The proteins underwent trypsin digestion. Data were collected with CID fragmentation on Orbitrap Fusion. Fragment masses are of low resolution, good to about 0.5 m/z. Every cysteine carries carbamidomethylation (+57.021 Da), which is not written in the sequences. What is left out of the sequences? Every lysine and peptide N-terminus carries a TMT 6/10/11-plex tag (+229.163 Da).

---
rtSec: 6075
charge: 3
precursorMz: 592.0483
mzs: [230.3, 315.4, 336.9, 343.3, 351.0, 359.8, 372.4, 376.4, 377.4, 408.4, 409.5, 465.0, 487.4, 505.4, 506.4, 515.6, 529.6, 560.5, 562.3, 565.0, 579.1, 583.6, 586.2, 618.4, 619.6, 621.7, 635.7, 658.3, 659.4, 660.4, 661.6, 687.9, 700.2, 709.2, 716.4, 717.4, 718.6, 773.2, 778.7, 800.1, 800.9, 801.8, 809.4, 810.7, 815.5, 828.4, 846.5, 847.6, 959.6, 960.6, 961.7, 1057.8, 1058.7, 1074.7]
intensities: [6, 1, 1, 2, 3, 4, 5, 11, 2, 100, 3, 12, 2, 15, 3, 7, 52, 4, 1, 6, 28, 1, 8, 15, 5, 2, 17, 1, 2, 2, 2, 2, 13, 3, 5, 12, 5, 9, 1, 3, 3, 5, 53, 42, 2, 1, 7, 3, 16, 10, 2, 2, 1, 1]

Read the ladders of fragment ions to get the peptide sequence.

Neutral mass 1773.123 Da (precursor m/z 592.0483, 3+).

y series, C-terminal residue first, counted from water plus a proton (19.018):
y1 376.4: +357.4 = K(+229.16)
y2 505.4: +129.0 = E
y3 618.4: +113.0 = L/I
y4 717.4: +99.0 = V
y5 846.5: +129.1 = E
y6 959.6: +113.1 = L/I
y7 1074.7: +115.1 = D
From: last y ion; to: whole peptide (MH+); difference: 699.4 = perhaps K(+229.16) + L/I, after taking off the terminal +229.16 (order unknown)

Here is the b series, read from the N-terminus and starting from a proton (1.007):
b1 343.3: +342.3 = L/I with the terminal +229.16
b3 815.5: +472.2 = perhaps D + K(+229.16) (order unknown)
b5 1057.8: +242.3 = perhaps E + L/I, or N + Q (order unknown)

The complement of y 1074.7 lies 357.1 from b 343.3: K(+229.16)

LKDIEVLEK matches; calculated mass 1773.122 Da. The ladders do not distinguish L from I.

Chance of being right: 0.99
Assignments: 408.4 b3++, 529.6 b5++, 579.1 b6++, 635.7 b7++, 959.6 y6, 505.4 y2, 618.4 y3, 700.2 b8++, 465.0 b4++, 717.4 y4, 376.4 y1, 960.6 y6 13C, 846.5 y5, 716.4 y8++, 506.4 y2 13C, 847.6 y5 13C, 1057.8 b5, 815.5 b3, 343.3 b1, 377.4 y1 13C, 1058.7 b5 13C, 1074.7 y7